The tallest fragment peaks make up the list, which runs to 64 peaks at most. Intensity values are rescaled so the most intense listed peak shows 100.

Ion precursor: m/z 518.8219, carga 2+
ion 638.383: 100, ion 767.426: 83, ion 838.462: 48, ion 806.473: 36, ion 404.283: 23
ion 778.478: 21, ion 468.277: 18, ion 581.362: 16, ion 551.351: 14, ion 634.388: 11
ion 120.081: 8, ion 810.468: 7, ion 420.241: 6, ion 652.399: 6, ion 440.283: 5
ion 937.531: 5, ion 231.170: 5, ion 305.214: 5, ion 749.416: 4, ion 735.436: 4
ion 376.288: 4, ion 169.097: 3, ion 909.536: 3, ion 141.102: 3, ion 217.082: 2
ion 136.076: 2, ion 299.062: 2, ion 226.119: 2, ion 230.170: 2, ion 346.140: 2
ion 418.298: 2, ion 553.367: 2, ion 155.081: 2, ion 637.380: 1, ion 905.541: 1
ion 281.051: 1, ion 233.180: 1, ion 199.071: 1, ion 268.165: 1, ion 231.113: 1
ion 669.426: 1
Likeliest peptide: (tmtpro)-YLGPAVL, probability 0.98
Theoretical neutral mass: 1035.6289 Da | Precursor mass error: +0.3 ppm | Measured neutral mass: 1035.629 Da | Order taken from the database: none
Fragment annotation:
| m/z | ion |
|---|---|
| 136.08 | Y immonium |
| 141.10 | int. PA-28 |
| 155.08 | int. GP |
| 169.10 | int. PA |
| 226.12 | int. GPA |
| 231.17 | y(2) |
| 268.17 | int. LGP |
| 305.21 | intact tag |
| 440.28 | a(1) |
| 468.28 | b(1) |
| 553.37 | a(2) |
| 581.36 | b(2) |
| 638.38 | b(3) |
| 735.44 | b(4) |
| 778.48 | a(5) |
| 806.47 | b(5) |
| 905.54 | b(6) |

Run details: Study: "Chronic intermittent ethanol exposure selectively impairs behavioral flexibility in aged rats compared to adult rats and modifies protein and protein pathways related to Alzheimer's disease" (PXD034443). The sample was obtained from Rattus norvegicus. Conditions of this sample: material: hippocampus; time: aged (70 weeks old at start); tmt mix: ethanol gavage and water gavage rats; fraction: 9. Digestion of the proteins employed trypsin. Spectra from Q Exactive HF.